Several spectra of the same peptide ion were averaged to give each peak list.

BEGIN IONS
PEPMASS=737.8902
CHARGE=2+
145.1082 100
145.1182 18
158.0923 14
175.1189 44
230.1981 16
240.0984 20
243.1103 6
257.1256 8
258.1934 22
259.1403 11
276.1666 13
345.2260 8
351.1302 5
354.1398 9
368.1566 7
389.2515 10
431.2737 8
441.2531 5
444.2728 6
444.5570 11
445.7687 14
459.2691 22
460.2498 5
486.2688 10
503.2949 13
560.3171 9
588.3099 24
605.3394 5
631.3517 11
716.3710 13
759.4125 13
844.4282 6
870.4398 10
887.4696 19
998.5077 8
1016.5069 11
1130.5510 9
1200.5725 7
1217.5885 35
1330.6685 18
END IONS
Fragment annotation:
- 145.11: tag ion
- 158.09: y(1)-NH3
- 175.12: y(1)
- 230.20: a(1)
- 243.11: internal QN
- 257.13: internal QQ
- 258.19: b(1)
- 259.14: y(2)-NH3
- 276.17: y(2)
- 345.23: b(2)
- 389.25: y(3)
- 431.27: a(3)
- 441.25: b(3)-H2O
- 459.27: b(3)
- 486.27: y(4)-NH3
- 503.29: y(4)
- 560.32: a(4)
- 588.31: b(4)
- 631.35: y(5)
- 716.37: b(5)
- 759.41: y(6)
- 844.43: b(6)
- 870.44: y(7)-NH3
- 887.47: y(7)
- 998.51: y(8)-H2O
- 1016.51: y(8)
- 1130.55: y(9)
- 1217.59: y(10)
Possible sequences:
- (itraq4)-ISNEQQQNLTR | confident
PTMs: an iTRAQ 4-plex tag on the N-terminus; Molecular formula: C57[13C]3H103N20[15N]O22; Matched intensity: 80%

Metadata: Derived from Arabidopsis thaliana. MS2 fragmentation method: HCD.